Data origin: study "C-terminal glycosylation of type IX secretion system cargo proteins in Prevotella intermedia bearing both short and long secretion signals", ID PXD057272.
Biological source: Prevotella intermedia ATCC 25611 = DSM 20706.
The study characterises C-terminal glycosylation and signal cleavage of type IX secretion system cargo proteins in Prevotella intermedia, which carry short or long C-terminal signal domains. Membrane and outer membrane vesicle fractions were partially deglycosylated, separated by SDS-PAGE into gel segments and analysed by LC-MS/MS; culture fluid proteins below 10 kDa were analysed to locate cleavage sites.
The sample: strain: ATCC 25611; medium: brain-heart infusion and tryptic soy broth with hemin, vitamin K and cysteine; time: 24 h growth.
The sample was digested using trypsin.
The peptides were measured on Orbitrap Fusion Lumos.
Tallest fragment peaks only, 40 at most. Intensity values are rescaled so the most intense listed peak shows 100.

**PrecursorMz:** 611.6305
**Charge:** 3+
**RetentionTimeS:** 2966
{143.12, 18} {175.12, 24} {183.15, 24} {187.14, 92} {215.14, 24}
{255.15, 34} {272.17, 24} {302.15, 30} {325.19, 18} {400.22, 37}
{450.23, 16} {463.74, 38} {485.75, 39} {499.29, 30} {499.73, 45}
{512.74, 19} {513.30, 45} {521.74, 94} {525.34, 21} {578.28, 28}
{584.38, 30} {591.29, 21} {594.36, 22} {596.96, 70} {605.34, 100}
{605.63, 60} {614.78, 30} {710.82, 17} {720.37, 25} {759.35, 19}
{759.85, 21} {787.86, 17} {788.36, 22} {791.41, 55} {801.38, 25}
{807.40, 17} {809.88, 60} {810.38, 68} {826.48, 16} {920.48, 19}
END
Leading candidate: TLTYSLPLDADGYIPR with a calcium ion in place of two protons (+37.947 Da) (unlocalised)
Confidence: 0.40
Identified fragments: 175.12: y1; 187.14: a2; 215.14: b2; 255.15: y2-NH3; 272.17: y2; 605.34: y5; 605.63: prec-H2O^3; 720.37: y6; 759.35: y13^2; 759.85: y13^2 13C; 791.41: y7; 809.88: y14^2; 810.38: y14^2 13C